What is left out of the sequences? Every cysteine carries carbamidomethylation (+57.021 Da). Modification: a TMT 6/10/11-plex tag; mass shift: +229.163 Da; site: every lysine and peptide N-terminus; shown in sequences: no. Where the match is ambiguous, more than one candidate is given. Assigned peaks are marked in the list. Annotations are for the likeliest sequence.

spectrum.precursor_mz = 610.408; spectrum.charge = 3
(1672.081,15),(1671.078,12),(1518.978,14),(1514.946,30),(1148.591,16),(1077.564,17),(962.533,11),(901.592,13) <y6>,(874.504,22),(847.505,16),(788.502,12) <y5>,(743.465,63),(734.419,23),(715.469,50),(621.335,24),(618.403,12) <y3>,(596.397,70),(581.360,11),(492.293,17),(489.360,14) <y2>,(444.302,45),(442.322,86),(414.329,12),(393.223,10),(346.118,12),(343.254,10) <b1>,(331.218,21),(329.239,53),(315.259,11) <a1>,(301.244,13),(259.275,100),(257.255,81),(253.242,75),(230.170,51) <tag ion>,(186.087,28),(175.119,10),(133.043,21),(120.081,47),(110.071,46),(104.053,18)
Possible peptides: {"IIKDLGLELK": "90%"}
Chemical formula: C77[13C]12H156N15[15N]3O21; Monoisotopic mass: 1828.2006 Da; Share of listed intensity explained: 10%; Bond coverage: 5 of 9; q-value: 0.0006; Source protein: Persulfide dioxygenase ETHE1, mitochondrial (MGAL_10B028563, A0A8B6D2Y8); Residues: 52-61; Observed mass: 1828.202 Da; Order not shown by the fragments: I2-D4, G6-L7, L9-K10

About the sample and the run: The sample material stems from Mytilus galloprovincialis. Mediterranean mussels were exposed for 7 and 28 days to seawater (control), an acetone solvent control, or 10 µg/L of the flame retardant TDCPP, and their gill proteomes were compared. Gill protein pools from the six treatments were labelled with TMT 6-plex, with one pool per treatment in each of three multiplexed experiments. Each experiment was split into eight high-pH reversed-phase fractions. The sample: run type: fraction series; material: gills; mixed conditions: control, solvent control (acetone) and TDCPP 10 µg/L at 7 and 28 days; extract: high pH reversed-phase peptide fraction; fraction: fraction 7. The proteins had been digested by trypsin. Mass spectrometer used: LTQ Orbitrap Elite.